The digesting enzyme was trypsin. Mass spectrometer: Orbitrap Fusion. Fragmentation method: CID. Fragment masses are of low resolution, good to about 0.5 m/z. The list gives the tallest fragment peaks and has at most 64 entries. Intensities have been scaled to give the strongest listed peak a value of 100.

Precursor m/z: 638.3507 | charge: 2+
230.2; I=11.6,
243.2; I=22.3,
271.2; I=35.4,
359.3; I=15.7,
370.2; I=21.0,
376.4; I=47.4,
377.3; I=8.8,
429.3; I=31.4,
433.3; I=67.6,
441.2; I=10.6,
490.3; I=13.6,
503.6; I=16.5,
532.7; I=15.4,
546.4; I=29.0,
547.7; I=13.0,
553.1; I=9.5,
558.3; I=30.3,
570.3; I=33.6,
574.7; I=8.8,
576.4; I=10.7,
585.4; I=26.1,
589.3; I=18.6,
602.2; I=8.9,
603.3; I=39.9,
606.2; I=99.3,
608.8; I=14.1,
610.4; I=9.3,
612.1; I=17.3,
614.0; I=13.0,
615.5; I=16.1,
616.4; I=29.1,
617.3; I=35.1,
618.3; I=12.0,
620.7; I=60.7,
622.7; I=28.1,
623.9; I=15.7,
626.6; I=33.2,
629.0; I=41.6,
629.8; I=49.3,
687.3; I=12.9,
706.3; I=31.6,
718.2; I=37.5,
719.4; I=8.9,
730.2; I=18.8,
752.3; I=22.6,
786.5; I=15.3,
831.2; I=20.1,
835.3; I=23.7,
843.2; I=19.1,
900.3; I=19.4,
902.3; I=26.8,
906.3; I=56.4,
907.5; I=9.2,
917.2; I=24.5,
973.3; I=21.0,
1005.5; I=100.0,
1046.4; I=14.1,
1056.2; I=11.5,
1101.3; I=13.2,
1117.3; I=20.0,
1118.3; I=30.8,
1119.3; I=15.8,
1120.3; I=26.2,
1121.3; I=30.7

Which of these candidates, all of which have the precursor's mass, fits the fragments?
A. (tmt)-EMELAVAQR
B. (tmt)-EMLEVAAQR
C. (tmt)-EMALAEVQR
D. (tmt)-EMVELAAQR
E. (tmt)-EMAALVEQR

Choose D, (tmt)-EMVELAAQR. Matched b and y ions by option: 7 for A, 9 for B, 7 for C, 12 for D and 6 for E.

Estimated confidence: 99%
Labelled peaks: b1 (359.3); b2 (490.3); y5 (558.3); b3 (589.3); prec-H2O++ (629.0); y6 (687.3); b4 (718.2); y7 (786.5); b5 (831.2); b6 (902.3); y8 (917.2); b7 (973.3)